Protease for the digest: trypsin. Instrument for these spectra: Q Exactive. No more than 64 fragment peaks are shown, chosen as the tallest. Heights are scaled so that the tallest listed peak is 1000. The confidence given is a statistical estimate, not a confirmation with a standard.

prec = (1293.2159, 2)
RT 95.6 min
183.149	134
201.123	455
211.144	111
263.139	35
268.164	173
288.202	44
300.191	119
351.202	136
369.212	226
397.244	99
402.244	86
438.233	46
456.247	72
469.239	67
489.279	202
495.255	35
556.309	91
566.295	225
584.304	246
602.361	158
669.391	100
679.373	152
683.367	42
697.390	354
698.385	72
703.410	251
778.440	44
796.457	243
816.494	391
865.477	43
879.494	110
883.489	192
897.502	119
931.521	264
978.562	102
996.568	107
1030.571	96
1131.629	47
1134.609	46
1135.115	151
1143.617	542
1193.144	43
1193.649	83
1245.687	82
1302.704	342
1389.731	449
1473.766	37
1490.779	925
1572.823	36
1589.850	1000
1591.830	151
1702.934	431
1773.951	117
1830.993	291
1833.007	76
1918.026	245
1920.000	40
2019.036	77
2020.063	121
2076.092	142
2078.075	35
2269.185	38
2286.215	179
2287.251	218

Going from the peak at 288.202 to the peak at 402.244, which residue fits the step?
They sit 114.042 apart, and that matches asparagine (N) (residue mass 114.043).

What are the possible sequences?
TVVPLGTSGAIVTSGNTVDLTLSNLR
Assignment confidence: 0.99

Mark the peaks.
183.15 [int. PL-CO]; 201.12 [b(2)]; 211.14 [int. PL]; 268.16 [int. PLG]; 288.20 [y(2)]; 300.19 [b(3)]; 369.21 [int. PLGT]; 397.24 [b(4)]; 402.24 [y(3)]; 456.25 [int. PLGTS]; 489.28 [y(4)]; 602.36 [y(5)]; 703.41 [y(6)]; 816.49 [y(7)]; 865.48 [b(10)-H2O]; 883.49 [b(10)]; 931.52 [y(8)]; 978.56 [b(11)-H2O]; 996.57 [b(11)]; 1131.63 [y(10)]; 1134.61 [y(23)-H2O++]; 1135.12 [y(23)-NH3++]; 1143.62 [y(23)++]; 1193.14 [y(24)++]; 1193.65 [y(24)++ iso1]; 1245.69 [y(11)]; 1302.70 [y(12)]; 1389.73 [y(13)]; 1473.77 [y(14)-NH3]; 1490.78 [y(14)]; 1572.82 [y(15)-NH3]; 1589.85 [y(15)]; 1702.93 [y(16)]; 1773.95 [y(17)]; 1830.99 [y(18)]; 1918.03 [y(19)]; 2076.09 [y(21)]; 2269.19 [y(23)-NH3]; 2286.22 [y(23)]

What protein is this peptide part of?
ABC transporter, permease protein (MXAN_2429, Q1D9M4), residues 105 to 130.

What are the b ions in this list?
b2, b3, b4, b10 and b11.

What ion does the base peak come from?
The ion y(15) gives the peak at m/z 1589.850; it corresponds to the last 15 residues (VTSGNTVDLTLSNLR), charge 1+.